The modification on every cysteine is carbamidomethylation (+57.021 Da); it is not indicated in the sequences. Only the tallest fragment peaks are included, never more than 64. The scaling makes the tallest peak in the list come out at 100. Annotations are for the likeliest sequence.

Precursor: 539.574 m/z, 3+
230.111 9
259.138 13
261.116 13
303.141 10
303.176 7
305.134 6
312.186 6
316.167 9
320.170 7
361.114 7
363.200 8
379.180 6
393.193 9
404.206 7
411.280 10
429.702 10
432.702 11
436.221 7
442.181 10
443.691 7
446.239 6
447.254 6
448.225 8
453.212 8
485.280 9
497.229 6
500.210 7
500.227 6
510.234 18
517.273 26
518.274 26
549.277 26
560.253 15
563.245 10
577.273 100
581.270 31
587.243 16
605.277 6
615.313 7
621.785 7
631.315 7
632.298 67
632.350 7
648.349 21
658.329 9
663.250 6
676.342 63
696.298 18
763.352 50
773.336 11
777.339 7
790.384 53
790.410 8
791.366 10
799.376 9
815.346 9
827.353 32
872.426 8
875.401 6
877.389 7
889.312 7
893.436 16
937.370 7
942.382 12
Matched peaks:
m/z 363.200: y3 +STR
m/z 510.234: y4 +M[Oxidation]
m/z 581.270: y5 +A
m/z 696.298: y6 +D
m/z 320.170: b2 +YR
m/z 577.273: b4 +QE
m/z 676.342: b5 +V
m/z 790.384: b6 +N
m/z 259.138: y2-NH3
m/z 446.239: y4-CH4SO
m/z 517.273: y5-CH4SO
m/z 632.298: y6-CH4SO
m/z 658.329: b5-H2O
m/z 549.277: a4
m/z 648.349: a5
Proposed sequence: YRQEVNMDAM[Oxidation]STR
Reliability: 99%
Explained intensity: 48%
Bond coverage: 8 of 12
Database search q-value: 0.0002
Precursor neutral mass: 1615.700 Da
Order not shown by the fragments: Y1-R2, Q3-E4, S11-R13

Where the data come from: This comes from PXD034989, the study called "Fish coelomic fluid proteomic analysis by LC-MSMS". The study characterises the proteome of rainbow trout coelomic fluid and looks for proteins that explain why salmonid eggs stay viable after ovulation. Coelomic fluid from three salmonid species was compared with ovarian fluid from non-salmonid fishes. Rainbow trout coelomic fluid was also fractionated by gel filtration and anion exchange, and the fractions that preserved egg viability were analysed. Protease: trypsin. Which instrument? timsTOF Pro.